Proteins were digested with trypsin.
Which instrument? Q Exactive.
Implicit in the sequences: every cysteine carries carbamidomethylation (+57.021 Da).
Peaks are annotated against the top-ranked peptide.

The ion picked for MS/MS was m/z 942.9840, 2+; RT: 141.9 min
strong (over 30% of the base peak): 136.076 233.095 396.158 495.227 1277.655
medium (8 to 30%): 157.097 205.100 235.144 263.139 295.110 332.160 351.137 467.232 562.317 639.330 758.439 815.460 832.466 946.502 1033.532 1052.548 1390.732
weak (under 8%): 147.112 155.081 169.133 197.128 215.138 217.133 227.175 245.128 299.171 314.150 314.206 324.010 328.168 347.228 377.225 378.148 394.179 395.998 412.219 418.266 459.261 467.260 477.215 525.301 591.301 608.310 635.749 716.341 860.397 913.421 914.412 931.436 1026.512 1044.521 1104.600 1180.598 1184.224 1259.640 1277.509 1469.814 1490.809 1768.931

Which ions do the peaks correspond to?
{"136.076": "immonium Y", "147.112": "y1", "155.081": "internal GP", "157.097": "internal VG", "169.133": "internal PV-CO", "197.128": "internal PV", "205.100": "a2", "217.133": "internal PF-CO", "233.095": "b2", "235.144": "internal YV-CO", "245.128": "internal PF", "263.139": "internal YV", "295.110": "internal MY", "314.150": "internal PFS-H2O", "332.160": "internal PFS", "347.228": "y3", "378.148": "b3-H2O", "394.179": "internal MYV", "396.158": "b3", "412.219": "internal PVGSA", "418.266": "y4", "467.232": "a4", "477.215": "b4-H2O", "495.227": "b4", "525.301": "internal PVGSAL", "562.317": "y6", "608.310": "b5", "639.330": "y13²⁺", "758.439": "y8", "815.460": "y9", "946.502": "y10", "1033.532": "y11", "1180.598": "y12", "1259.640": "y13-H2O", "1277.655": "y13", "1390.732": "y14"}

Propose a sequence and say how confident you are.
TMYVIPFSMGPVGSALSK
Match confidence: high
Lower-ranked matches: none found

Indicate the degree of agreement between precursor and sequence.
The error is +0.5 ppm relative to the theoretical m/z of 942.9835.

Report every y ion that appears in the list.
y1, y3, y4, y6, y8, y9, y10, y11, y12, y13 and y14.

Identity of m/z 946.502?
The signal at m/z 946.502 is annotated y10: the last 10 residues (MGPVGSALSK), charge 1+.

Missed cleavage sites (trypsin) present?
Count: 0.